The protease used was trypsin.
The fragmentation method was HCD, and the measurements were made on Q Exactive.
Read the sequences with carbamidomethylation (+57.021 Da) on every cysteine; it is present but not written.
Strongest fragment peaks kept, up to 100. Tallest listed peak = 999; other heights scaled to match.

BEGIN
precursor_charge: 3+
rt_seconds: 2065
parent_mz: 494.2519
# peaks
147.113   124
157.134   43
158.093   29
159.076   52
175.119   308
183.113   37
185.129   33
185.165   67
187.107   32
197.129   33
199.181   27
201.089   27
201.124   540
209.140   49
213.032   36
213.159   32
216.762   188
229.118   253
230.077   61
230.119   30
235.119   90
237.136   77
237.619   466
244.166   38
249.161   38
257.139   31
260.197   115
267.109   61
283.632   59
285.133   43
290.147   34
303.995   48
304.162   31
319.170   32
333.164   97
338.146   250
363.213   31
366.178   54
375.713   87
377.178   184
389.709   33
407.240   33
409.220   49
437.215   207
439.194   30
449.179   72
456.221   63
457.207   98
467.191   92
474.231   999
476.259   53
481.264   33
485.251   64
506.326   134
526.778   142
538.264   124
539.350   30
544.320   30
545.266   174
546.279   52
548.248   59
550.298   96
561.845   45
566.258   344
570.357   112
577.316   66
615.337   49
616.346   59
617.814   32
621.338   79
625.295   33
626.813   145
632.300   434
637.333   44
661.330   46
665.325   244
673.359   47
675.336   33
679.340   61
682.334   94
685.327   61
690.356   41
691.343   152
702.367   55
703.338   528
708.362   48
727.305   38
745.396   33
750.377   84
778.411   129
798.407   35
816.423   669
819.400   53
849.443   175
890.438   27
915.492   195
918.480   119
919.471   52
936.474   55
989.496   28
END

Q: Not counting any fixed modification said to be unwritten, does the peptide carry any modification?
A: No, none to report.

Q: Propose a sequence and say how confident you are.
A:
#1 VEAEHVLASAPSDR	99%

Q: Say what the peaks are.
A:
175.119	y1 +R
290.147	y2 +D
377.178	y3 +S
474.231	y4 +P
237.619	y4++
545.266	y5 +A
632.300	y6 +S
703.338	y7 +A
816.423	y8 +L
915.492	y9 +V
526.778	y10++ +H
626.813	y12++ +AE
691.343	y13++ +E
229.118	b2 +VE
566.258	b5 +AEH
283.632	b5++
665.325	b6 +V
333.164	b6++
778.411	b7 +L
389.709	b7++
849.443	b8 +A
936.474	b9 +S
158.093	y1-NH3
456.221	y4-H2O
457.207	y4-NH3
685.327	y7-H2O
798.407	y8-H2O
617.814	y12-H2O++
682.334	y13-H2O++
548.248	b5-H2O
201.124	a2
538.264	a5
637.333	a6
157.134	int(LA-CO)
159.076	int(AS)
185.129	int(LA)
185.165	int(VL-CO)
201.089	int(EA)
209.140	int(HV-CO)
213.159	int(VL)
237.136	int(HV)
267.109	int(EH)
338.146	int(AEH)
366.178	int(EHV)
437.215	int(AEHV)
467.191	int(EAEH)

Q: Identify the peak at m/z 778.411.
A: m/z 778.411 is due to b7, that is, the first 7 residues (VEAEHVL), charge 1+.